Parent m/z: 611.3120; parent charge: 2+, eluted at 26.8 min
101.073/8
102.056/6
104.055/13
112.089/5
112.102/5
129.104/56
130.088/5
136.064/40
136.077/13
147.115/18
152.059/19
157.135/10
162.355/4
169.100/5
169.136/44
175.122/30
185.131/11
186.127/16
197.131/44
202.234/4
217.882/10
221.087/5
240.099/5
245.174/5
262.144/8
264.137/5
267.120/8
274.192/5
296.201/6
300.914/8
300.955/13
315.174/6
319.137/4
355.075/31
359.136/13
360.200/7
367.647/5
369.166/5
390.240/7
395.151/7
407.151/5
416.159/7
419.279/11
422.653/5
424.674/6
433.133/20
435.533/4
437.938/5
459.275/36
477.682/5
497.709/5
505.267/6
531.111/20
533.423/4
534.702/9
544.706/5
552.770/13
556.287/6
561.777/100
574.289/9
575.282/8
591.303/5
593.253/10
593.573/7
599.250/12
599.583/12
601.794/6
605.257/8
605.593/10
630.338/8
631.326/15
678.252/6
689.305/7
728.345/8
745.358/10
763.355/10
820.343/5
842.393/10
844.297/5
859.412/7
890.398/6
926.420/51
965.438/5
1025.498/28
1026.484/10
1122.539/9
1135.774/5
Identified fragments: {"147.115": "y1 +K", "262.144": "y2 +D", "390.240": "y3 +K", "505.267": "y4 +D", "763.355": "y6 +EE", "926.420": "y7 +Y", "1025.498": "y8 +V", "1122.539": "y9 +P", "561.777": "y9^2", "197.131": "b2 +VP", "296.201": "b3 +V", "129.104": "y1-18", "130.088": "y1-17", "552.770": "y9-18^2", "169.136": "a2", "102.056": "imm(E)", "136.077": "imm(Y)"}
Possible sequences:
1. VPVYEEDKDK, 99%
Modifications: none; Formula: C54H84N12O20; Monoisotopic mass: 1220.5925 Da; Precursor error: +13.9 ppm; Explained intensity: 39%; Cleavages seen: 8 of 9; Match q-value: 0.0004

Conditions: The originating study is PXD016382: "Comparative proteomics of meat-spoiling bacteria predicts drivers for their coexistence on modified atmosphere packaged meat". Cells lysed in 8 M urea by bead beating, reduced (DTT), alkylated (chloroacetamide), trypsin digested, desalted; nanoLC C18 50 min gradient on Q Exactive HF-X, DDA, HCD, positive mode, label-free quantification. The sample: material: bacterial cells; medium: meat simulation medium; time: exponential growth phase. Digestion: trypsin. Data were collected with HCD fragmentation on Q Exactive HF-X.